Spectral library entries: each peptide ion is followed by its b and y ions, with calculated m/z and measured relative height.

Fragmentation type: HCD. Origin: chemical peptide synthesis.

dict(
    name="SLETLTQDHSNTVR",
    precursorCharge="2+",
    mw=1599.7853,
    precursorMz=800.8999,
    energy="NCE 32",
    mz_array=np.array([175.119,201.123,274.187,330.166,375.235,431.214,478.731,489.278,529.255,544.298,576.310,585.797,636.321,645.345,700.842,713.369,757.384,828.396,956.454,1025.490,1057.502,1170.586,1271.634,1400.676]),
    intensity_array=np.array([1899,4099,400,2300,700,2200,400,800,2500,400,2200,1300,2900,400,1899,6299,500,3601,4700,400,10000,3301,2600,1300]),
    annotation=["y1","b2","y2","b3","y3","b4","y8(2+)","y4","y9(2+)","b5","y5","y10(2+)","y11(2+)","b6","y12(2+)","y6","y13(2+)","y7","y8","b9","y9","y10","y11","y12"]
)

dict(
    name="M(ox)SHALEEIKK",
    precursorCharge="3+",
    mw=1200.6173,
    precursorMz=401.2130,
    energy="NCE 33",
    mz_array=np.array([147.113,186.570,194.650,222.089,259.171,275.208,278.631,323.692,343.152,372.134,388.292,415.753,443.171,484.282,517.334,527.798,556.255,646.377,685.297,759.461,814.340,830.498]),
    intensity_array=np.array([7500,200,3999,300,500,10000,200,300,200,3000,5601,1000,4099,2000,5498,1200,2100,5298,1300,1700,1100,2200]),
    annotation=["y1","b3(2+)","y3(2+)","b4(2+)","y4(2+)","y2","b5(2+)","y5(2+)","b6(2+)","b3","y3","y7(2+)","b4","y8(2+)","y4","y9(2+)","b5","y5","b6","y6","b7","y7"]
)

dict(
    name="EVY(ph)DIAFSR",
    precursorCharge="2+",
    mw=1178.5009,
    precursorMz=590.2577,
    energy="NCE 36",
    mz_array=np.array([175.119,229.118,262.151,409.219,472.148,480.257,525.736,587.175,593.341,708.367,951.397,1050.466]),
    intensity_array=np.array([1899,600,2800,4500,500,10000,200,200,4399,3301,4399,100]),
    annotation=["y1","b2","y2","y3","b3","y4","y8(2+)","b4","y5","y6","y7","y8"]
)

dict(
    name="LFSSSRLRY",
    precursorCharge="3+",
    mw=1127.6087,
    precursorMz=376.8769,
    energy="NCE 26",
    mz_array=np.array([261.160,391.219,434.735,508.270]),
    intensity_array=np.array([200,200,7998,10000]),
    annotation=["b2","y6(2+)","y7(2+)","y8(2+)"]
)

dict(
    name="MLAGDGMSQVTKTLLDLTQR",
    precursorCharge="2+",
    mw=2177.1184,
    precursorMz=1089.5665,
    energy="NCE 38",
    mz_array=np.array([175.119,245.132,303.178,316.169,404.225,488.217,517.309,545.239,632.336,745.420,845.961,858.504,931.986,959.552,967.504,1087.647,1188.695,1287.763,1415.822,1502.854]),
    intensity_array=np.array([2800,3501,500,1100,1000,400,10000,400,2800,2300,400,2900,500,6001,500,3401,7798,3799,1300,2600]),
    annotation=["y1","b2","y2","b3","y3","b5","y4","b6","y5","y6","y15(2+)","y7","y17(2+)","y8","y18(2+)","y9","y10","y11","y12","y13"]
)

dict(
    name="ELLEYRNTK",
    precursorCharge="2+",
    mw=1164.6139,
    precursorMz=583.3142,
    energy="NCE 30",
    mz_array=np.array([147.113,243.134,248.160,341.188,356.218,362.203,405.709,462.251,485.261,518.305,518.793,681.368,810.410,918.468,923.495,1019.516,1036.579]),
    intensity_array=np.array([1500,7700,800,600,1100,600,900,5898,300,1300,3201,6299,7998,300,10000,1000,200]),
    annotation=["y1","b2","y2","y5(2+)","b3","y3","y6(2+)","y7(2+)","b4","y4","y8(2+)","y5","y6","b7","y7","b8","y8"]
)

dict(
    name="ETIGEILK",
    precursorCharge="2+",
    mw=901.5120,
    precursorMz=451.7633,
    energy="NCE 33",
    mz_array=np.array([147.113,231.098,260.197,336.718,373.281,401.203,502.324,559.345,672.429,773.477]),
    intensity_array=np.array([2600,500,2800,400,1500,100,600,10000,3101,400]),
    annotation=["y1","b2","y2","y6(2+)","y3","b4","y4","y5","y6","y7"]
)

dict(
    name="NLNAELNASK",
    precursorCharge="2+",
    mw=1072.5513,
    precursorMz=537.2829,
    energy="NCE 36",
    mz_array=np.array([147.113,228.134,234.145,305.182,342.177,413.214,419.225,532.309,542.257,661.352,732.389,846.432,959.516]),
    intensity_array=np.array([1700,7900,4299,4099,1700,700,6401,6699,800,4099,5898,10000,200]),
    annotation=["y1","b2","y2","y3","b3","b4","y4","y5","b5","y6","y7","y8","y9"]
)

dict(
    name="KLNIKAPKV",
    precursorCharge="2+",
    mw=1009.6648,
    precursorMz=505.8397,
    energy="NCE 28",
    mz_array=np.array([118.086,242.186,246.181,343.234,356.229,383.253,414.271,441.792,447.300,469.313,542.366,597.408,655.450,668.445,765.498,769.493,882.577]),
    intensity_array=np.array([1400,1100,1300,3101,700,300,1400,800,10000,600,1300,800,900,2300,800,4800,3701]),
    annotation=["y1","b2","y2","y3","b3","b7(2+)","y4","y8(2+)","b8(2+)","b4","y5","b5","y6","b6","b7","y7","y8"]
)

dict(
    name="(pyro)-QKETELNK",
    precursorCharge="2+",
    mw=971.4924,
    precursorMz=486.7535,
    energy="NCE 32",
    mz_array=np.array([147.113,240.134,261.156,369.177,374.240,431.237,470.225,503.282,599.267,604.330,712.351,733.373,826.394]),
    intensity_array=np.array([4800,10000,7002,5200,4600,700,2200,3601,2300,7202,1500,7100,800]),
    annotation=["y1","b2","y2","b3","y3","y7(2+)","b4","y4","b5","y5","b6","y6","b7"]
)

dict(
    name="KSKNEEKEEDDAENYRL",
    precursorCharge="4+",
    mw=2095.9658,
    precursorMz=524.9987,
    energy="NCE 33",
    mz_array=np.array([132.102,216.134,226.137,283.158,288.203,344.229,347.680,358.682,383.198,406.526,422.730,444.869,451.266,458.272,468.548,487.251,511.562,551.772,565.309,587.315,609.286,666.799,694.352,702.318,716.357,765.389,766.839,844.452]),
    intensity_array=np.array([700,600,100,300,1700,300,100,100,100,400,300,2600,4399,100,800,400,100,1200,10000,400,2600,5000,3799,3501,400,500,600,200]),
    annotation=["y1","b2","y3(2+)","y4(2+)","y2","b3","y5(2+)","b6(2+)","y6(2+)","b10(3+)","b7(2+)","b11(3+)","y3","b4","b12(3+)","b8(2+)","b13(3+)","b9(2+)","y4","b5","b10(2+)","b11(2+)","y5","b12(2+)","b6","y6","b13(2+)","b7"]
)